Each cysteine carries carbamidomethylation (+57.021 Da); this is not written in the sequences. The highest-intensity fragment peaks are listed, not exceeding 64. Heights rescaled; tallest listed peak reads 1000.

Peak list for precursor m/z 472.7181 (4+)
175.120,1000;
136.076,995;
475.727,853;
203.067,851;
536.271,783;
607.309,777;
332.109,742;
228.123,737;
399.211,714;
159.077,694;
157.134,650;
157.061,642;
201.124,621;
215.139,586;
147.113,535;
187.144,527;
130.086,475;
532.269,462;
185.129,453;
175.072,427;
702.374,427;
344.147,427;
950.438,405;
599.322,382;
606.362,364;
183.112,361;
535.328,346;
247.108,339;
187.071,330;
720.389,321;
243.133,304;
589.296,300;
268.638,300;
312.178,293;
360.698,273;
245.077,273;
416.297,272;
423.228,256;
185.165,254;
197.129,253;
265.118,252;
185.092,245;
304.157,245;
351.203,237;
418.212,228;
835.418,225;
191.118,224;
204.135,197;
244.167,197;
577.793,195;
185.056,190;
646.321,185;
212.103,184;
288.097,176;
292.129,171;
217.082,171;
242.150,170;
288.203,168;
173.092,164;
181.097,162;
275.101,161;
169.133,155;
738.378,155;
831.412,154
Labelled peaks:
Y immonium: 136.076
internal LA-CO: 157.134
a2: 175.072
y1: 175.120
b2-H2O: 185.056
internal LA: 185.129
internal TI-CO: 187.144
internal TI-H2O: 197.129
b2: 203.067
internal TI: 215.139
internal DE-CO: 217.082
internal DE: 245.077
y4++: 268.638
internal YQ: 292.129
y5++: 304.157
y2: 312.178
b3: 332.109
internal IDD: 344.147
y6++: 360.698
y3: 399.211
y7++: 418.212
y8++: 475.727
y9++: 532.269
y4: 536.271
y5-H2O: 589.296
y5: 607.309
y6-H2O: 702.374
y6: 720.389
y7: 835.418
y8: 950.438
Potential peptides: {"SDEYQTTIDDLAHSHR": "99%"}
Modified residues: none | Monoisotopic mass: 1886.8395 Da | Backbone bonds with an ion: 11 of 15 | Protein: Rootletin-like coiled-coil domain-containing protein (lfi-1, A0A5E4LWV7) | Protein positions: 1538-1553 | Organism: Caenorhabditis elegans | Residues the ladder does not order: S1-D2, Y4-T7

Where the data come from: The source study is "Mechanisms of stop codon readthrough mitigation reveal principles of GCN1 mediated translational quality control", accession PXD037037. Organisms in this study: Caenorhabditis elegans and Homo sapiens. Peptides were produced with trypsin as the protease. The mass spectrometer used was Q Exactive HF, with HCD as the fragmentation method.